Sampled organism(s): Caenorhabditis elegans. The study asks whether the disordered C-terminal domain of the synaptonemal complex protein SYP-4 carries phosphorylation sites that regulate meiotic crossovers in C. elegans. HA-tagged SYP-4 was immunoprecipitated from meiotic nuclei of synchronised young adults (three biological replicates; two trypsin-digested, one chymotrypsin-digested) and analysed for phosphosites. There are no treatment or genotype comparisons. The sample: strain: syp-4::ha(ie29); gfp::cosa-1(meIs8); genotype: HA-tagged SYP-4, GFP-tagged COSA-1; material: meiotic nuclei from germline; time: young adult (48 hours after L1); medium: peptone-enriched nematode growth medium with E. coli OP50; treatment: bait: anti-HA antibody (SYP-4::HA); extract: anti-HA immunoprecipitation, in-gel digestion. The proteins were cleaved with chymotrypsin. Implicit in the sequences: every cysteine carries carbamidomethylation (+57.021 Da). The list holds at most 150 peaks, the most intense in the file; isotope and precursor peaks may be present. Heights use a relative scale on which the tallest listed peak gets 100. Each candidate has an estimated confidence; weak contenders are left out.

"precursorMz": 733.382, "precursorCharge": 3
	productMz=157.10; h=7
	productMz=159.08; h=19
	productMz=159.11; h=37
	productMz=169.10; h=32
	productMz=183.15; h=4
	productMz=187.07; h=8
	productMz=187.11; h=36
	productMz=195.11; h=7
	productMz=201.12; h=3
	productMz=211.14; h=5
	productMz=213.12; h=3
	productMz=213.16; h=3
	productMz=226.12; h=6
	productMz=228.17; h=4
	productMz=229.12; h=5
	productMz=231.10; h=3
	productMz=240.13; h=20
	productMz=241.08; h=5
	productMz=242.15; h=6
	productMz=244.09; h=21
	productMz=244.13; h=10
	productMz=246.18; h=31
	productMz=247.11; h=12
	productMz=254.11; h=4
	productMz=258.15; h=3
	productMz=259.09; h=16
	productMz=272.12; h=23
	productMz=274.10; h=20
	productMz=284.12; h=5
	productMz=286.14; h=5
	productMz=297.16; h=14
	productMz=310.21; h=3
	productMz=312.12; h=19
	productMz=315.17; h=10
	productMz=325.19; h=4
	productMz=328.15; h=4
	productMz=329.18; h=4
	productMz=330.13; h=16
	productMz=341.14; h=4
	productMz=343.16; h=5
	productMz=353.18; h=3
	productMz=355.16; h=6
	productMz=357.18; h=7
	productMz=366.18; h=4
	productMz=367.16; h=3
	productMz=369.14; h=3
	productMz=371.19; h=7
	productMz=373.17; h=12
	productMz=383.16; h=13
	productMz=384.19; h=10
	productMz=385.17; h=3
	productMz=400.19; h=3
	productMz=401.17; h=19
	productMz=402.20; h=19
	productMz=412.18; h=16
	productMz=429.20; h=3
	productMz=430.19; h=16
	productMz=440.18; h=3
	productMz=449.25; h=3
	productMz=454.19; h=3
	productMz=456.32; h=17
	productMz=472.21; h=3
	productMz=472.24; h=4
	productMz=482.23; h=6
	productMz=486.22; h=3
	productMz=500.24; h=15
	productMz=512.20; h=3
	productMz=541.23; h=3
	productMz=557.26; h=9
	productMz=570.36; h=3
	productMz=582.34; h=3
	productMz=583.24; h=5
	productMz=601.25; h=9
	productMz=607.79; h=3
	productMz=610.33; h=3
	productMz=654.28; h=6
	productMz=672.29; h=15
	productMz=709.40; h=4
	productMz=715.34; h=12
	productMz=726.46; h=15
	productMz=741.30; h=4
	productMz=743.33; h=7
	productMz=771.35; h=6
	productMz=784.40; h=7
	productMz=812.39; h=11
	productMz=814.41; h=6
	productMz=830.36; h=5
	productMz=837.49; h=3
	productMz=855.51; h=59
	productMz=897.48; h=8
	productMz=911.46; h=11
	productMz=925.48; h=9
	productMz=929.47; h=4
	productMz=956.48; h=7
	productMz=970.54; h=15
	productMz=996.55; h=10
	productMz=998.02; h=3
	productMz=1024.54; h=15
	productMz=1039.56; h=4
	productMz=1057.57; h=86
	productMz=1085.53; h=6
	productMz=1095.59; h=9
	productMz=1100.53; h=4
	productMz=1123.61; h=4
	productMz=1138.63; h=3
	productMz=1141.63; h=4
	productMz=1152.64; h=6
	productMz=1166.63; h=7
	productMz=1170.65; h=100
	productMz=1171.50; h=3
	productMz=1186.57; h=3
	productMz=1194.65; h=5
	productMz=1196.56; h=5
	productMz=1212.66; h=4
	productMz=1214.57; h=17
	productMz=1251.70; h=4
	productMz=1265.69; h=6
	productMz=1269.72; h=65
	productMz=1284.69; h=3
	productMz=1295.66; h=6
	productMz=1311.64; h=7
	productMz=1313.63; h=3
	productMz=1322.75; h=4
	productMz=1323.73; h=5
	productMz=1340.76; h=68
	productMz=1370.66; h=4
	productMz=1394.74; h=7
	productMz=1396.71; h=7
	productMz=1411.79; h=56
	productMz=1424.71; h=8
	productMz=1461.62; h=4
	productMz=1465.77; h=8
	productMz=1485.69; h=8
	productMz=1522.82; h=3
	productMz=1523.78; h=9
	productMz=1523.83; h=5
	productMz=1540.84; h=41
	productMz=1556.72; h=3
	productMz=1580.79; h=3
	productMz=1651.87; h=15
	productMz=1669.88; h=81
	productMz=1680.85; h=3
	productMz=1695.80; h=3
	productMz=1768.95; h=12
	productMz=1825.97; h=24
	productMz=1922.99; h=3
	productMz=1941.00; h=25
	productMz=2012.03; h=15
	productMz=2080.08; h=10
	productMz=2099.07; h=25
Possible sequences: {"VSADGVEEAAVISDERNPIVK": "99%"}
Theoretical neutral mass: 2197.1226 Da | Protein: Peptidase S28 (pcp-3, O02252) | Residues: 84-104 | Precursor neutral mass: 2197.124 Da | Termini: one end was not made by the enzyme
Labelled peaks: 157.10 is int. GV | 159.08 is int. SA | 159.11 is a(2) | 169.10 is b(2)-18 | 183.15 is int. PI-28 | 187.07 is int. AD | 187.11 is b(2) | 201.12 is int. IS | 211.14 is int. PI | 213.16 is int. VI | 228.17 is y(2)-18 | 229.12 is int. VE | 231.10 is int. EE-28 | 240.13 is b(3)-18 | 241.08 is int. EE-18 | 242.15 is int. AAV | 244.09 is int. ADG | 246.18 is y(2) | 258.15 is b(3) | 259.09 is int. EE | 272.12 is int. DGV | 274.10 is int. SAD | 286.14 is int. GVE | 310.21 is int. PIV | 312.12 is int. EEA-18 | 325.19 is int. NPI | 330.13 is int. EEA | 343.16 is int. ADGV | 355.16 is b(4)-18 | 371.19 is int. EAAV | 373.17 is b(4) | 400.19 is int. ERN | 401.17 is int. DGVE | 402.20 is a(5) | 412.18 is b(5)-18 | 429.20 is int. VEEA | 430.19 is b(5) | 456.32 is y(4) | 570.36 is y(5) | 726.46 is y(6) | 837.49 is y(7)-18 | 855.51 is y(7) | 970.54 is y(8) | 1039.56 is y(9)-18 | 1057.57 is y(9) | 1152.64 is y(10)-18 | 1170.65 is y(10) | 1251.70 is y(11)-18 | 1269.72 is y(11) | 1322.75 is y(12)-18 | 1323.73 is y(12)-17 | 1340.76 is y(12) | 1411.79 is y(13) | 1522.82 is y(14)-18 | 1523.83 is y(14)-18 isotope | 1540.84 is y(14) | 1651.87 is y(15)-18 | 1669.88 is y(15) | 1768.95 is y(16) | 1825.97 is y(17) | 1922.99 is y(18)-18 | 1941.00 is y(18) | 2012.03 is y(19) | 2099.07 is y(20)